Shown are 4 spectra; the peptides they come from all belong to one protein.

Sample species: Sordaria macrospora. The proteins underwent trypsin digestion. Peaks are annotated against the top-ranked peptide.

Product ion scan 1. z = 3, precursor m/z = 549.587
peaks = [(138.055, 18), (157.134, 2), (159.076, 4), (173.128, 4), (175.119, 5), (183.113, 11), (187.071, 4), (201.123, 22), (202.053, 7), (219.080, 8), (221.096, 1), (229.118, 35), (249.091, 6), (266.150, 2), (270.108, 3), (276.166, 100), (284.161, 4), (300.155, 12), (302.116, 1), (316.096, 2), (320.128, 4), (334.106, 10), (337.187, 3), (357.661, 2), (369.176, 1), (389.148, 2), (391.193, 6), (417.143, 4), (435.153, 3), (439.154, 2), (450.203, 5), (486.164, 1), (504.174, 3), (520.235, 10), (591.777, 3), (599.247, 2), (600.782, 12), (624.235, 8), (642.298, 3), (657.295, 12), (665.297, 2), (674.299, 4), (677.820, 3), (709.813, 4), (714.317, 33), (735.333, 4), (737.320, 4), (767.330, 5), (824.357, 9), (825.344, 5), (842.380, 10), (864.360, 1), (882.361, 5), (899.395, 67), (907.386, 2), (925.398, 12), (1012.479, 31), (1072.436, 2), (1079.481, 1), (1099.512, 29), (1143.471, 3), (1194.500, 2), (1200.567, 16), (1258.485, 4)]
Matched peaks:
y(1)+ +R 175.119
y(2)+ +T 276.166
y(3)+ +D 391.193
y(4)+ +E 520.235
y(5)+ +H 657.295
y(6)+ +G 714.317
y(6)++ 357.661
y(7)+ +Q 842.380
y(8)+ +G 899.395
y(8)++ 450.203
y(9)+ +L 1012.479
y(10)+ +S 1099.512
y(11)+ +T 1200.567
y(11)++ 600.782
y(12)++ +M[Oxidation] 674.299
y(13)++ +A 709.813
y(14)++ +D 767.330
b(2)+ +ID 229.118
b(3)+ +A 300.155
y(7)-H2O+ 824.357
y(7)-NH3+ 825.344
y(8)-NH3+ 882.361
y(11)-H2O++ 591.777
y(12)-CH4SO++ 642.298
y(12)-H2O++ 665.297
y(13)-CH4SO++ 677.820
y(14)-CH4SO++ 735.333
a(2)+ 201.123
internal-DA-CO 159.076
internal-DA 187.071
internal-AM[Oxidation] 219.080
internal-M[Oxidation]T-CO 221.096
internal-M[Oxidation]T 249.091
internal-AM[Oxidation]T-H2O 302.116
internal-AM[Oxidation]T 320.128
internal-DAM[Oxidation] 334.106
internal-DAM[Oxidation]T 435.153
internal-GHED 439.154
Best candidate: IDAM[Oxidation]TSLGQGHEDTR
Certainty: almost certain, 99%

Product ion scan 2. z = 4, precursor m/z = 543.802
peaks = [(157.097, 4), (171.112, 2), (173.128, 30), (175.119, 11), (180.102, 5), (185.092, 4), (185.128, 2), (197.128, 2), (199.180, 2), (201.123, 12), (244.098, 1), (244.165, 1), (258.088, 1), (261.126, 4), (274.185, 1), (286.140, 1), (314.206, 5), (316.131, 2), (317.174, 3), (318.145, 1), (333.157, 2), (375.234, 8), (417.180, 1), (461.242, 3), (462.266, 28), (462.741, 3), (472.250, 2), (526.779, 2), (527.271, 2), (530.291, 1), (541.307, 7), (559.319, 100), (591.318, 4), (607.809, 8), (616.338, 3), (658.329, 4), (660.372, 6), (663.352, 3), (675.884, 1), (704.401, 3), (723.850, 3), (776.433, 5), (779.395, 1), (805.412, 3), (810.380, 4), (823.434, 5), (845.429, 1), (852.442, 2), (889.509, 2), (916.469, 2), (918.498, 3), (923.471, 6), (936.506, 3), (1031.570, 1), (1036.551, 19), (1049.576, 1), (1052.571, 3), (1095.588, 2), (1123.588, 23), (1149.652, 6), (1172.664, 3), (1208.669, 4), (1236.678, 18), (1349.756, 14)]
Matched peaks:
y(1)+ +R 175.119
y(2)+ +V 274.185
y(3)+ +T 375.234
y(4)+ +S 462.266
y(5)+ +P 559.319
y(6)+ +T 660.372
y(7)+ +Y 823.434
y(8)+ +L 936.506
b(2)+ +SI 201.123
b(3)+ +I 314.206
b(4)+ +M[Oxidation] 461.242
b(10)++ 526.779
b(11)+ +A 1123.588
b(12)+ +L 1236.678
b(13)+ +L 1349.756
y(5)-H2O+ 541.307
y(7)-H2O+ 805.412
y(8)-H2O+ 918.498
a(2)+ 173.128
a(11)+ 1095.588
internal-PS-CO 157.097
internal-PS 185.092
internal-AL 185.128
internal-IM[Oxidation] 261.126
internal-TPS 286.140
internal-IM[Oxidation]G 318.145
internal-M[Oxidation]GK 333.157
Best candidate: SIIM[Oxidation]GKPATHALLYTPSTVR
Certainty: almost certain, 99%

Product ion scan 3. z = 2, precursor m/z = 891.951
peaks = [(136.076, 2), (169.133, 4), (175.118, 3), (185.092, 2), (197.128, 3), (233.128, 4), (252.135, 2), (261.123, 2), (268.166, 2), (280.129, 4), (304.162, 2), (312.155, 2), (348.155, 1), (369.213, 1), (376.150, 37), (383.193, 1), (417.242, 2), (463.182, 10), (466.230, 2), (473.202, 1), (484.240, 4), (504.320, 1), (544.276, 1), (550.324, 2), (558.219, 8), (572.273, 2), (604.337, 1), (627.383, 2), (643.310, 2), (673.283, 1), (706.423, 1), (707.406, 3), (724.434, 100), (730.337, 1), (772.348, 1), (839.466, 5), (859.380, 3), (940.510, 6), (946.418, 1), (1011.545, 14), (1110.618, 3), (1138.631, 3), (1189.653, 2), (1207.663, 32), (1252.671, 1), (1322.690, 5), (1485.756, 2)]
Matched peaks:
y(1)+ +R 175.118
y(2)+ +E 304.162
y(3)+ +L 417.242
y(5)+ +PL 627.383
y(6)+ +P 724.434
y(7)+ +D 839.466
y(8)+ +T 940.510
y(9)+ +A 1011.545
y(10)+ +V 1110.618
y(11)+ +P 1207.663
y(11)++ 604.337
y(12)+ +D 1322.690
y(13)+ +Y 1485.756
b(6)+ 673.283
b(7)+ +V 772.348
y(6)-H2O+ 706.423
y(6)-NH3+ 707.406
y(11)-H2O+ 1189.653
b(3)-H2O+ 280.129
b(5)-H2O+ 558.219
internal-PV-CO 169.133
internal-SP 185.092
internal-PV 197.128
internal-PY-CO 233.128
internal-PY 261.123
internal-PVA 268.166
internal-DPV 312.155
internal-SPY 348.155
internal-PVAT 369.213
internal-PYD 376.150
internal-DPVA 383.193
internal-SPYD 463.182
internal-PYDP 473.202
internal-PVATD 484.240
internal-PPLLE 550.324
internal-PYDPV 572.273
internal-PYDPVA 643.310
Imm-Y 136.076
Best candidate: [Acetyl]-ASPYDPVATDPPLLER
Certainty: almost certain, 99%

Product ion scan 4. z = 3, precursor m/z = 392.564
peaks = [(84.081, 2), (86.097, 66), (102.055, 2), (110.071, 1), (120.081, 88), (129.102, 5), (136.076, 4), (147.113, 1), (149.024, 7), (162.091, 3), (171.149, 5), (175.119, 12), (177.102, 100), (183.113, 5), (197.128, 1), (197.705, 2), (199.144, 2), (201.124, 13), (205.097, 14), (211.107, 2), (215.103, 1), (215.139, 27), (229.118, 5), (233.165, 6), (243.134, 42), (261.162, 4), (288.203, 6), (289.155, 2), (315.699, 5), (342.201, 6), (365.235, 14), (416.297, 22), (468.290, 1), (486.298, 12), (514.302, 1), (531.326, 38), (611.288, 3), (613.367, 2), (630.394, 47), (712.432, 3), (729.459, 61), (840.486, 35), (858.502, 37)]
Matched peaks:
y(1)+ +R 175.119
y(2)+ +I 288.203
y(3)+ +K 416.297
y(4)+ +D 531.326
y(5)+ +V 630.394
y(5)++ 315.699
y(6)+ +V 729.459
y(6)++ 365.235
y(7)+ +E 858.502
y(8)++ +I 486.298
b(2)+ +GF 205.097
y(4)-NH3+ 514.302
y(5)-NH3+ 613.367
y(6)-NH3+ 712.432
y(7)-H2O+ 840.486
a(2)+ 177.102
internal-VV-CO 171.149
internal-VV 199.144
internal-EV-CO 201.124
internal-EV-H2O 211.107
internal-VD 215.103
internal-IE-CO 215.139
internal-EV 229.118
internal-FI-CO 233.165
internal-IE 243.134
internal-FI 261.162
internal-IEV 342.201
Imm-K-NH3 84.081
Imm-L/I 86.097
Imm-E 102.055
Imm-F 120.081
Best candidate: GFIEVVDKIR
Certainty: almost certain, 99%

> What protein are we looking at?
Tyrosine specific protein phosphatases domain-containing protein (SMACR_01950, A0A8S8ZKK4).

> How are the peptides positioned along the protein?
ASPYDPVATDPPLLER (2-17), IDAMTSLGQGHEDTR (325-339), SIIMGKPATHALLYTPSTVR (385-404), GFIEVVDKIR (528-537).

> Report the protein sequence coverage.
61 out of 621 residues (10%).